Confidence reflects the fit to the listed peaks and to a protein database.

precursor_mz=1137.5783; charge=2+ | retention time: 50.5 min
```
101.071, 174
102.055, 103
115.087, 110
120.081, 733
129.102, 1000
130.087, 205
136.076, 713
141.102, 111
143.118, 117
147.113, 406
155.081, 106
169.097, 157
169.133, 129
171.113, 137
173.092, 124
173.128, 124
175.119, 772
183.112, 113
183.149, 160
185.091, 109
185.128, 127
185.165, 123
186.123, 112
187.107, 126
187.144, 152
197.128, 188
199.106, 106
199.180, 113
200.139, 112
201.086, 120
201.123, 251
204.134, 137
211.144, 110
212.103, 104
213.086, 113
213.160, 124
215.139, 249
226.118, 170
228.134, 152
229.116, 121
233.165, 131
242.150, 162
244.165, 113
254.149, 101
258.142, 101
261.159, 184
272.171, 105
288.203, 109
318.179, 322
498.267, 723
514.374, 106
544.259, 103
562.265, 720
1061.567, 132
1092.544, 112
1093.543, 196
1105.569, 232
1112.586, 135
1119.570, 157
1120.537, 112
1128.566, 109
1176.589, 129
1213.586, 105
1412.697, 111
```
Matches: {"FLGFEQTFKN[+0.9840]ALTTLPM[+15.9949]GGGK": 0.50, "FLGFEQTFKN[+0.9840]ALTTLP[+15.9949]MGGGK": 0.30}
The peaks do not settle the modification site.
Measured neutral mass: 2273.142 Da
Peak identities under the best match: immonium Q = 101.071; immonium E = 102.055; immonium F = 120.081; y1-H2O = 129.102; y1-NH3 = 130.087; y1 = 147.113; y2-H2O = 186.123; y2-NH3 = 187.107; y2 = 204.134; a2 = 233.165; b2 = 261.159; b3 = 318.179; y6-CH4SO = 498.267; y6 = 562.265; y11 = 1061.567; precursor-CH4SO²⁺ = 1105.569; y12-CH4SO = 1112.586; precursor-H2O²⁺ = 1128.566; y12 = 1176.589; b10 = 1213.586

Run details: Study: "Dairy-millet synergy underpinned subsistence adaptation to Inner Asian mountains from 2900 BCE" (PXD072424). Recorded for this sample: organism: Homo sapiens; material: dental calculus; extract: EDTA demineralization, FASP tryptic digest. The peptides result from digestion with trypsin. Recorded on Q Exactive HF.